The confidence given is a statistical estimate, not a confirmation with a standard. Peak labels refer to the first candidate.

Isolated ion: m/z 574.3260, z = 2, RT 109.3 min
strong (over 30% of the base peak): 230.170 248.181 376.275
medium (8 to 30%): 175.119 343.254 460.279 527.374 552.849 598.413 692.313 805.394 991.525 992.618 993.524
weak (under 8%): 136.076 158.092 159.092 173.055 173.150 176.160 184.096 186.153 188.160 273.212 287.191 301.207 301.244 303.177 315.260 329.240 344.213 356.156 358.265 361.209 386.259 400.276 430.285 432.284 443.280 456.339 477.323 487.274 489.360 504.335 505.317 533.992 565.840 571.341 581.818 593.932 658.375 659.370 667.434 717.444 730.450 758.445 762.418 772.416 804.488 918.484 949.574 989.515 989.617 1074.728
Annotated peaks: 158.092 is y1-NH3 | 175.119 is y1 | 230.170 is cleaved tag | 303.177 is y2 | 315.260 is a1 | 343.254 is b1 | 456.339 is b2 | 527.374 is b3 | 598.413 is b4 | 692.313 is y6 | 730.450 is a5 | 758.445 is b5 | 805.394 is y7
Proposed sequence: (+229.16)-LLAAC(+57.02)SQR, firm
Precursor error: -0.7 ppm
Bond coverage: 7 of 7
Precursor neutral mass: 1146.637 Da
Residues whose order the peaks leave open: none

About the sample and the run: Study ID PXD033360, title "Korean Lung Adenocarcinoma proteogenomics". Origin (species): Homo sapiens. Sample conditions: material: lung tissue; clinical group: never-smoker lung adenocarcinoma without EGFR or ALK alteration; extract: tryptic peptides, high-pH reversed-phase fraction, global proteome; fraction: 16. For digestion, trypsin was used. How were the spectra acquired? On Q Exactive, using HCD.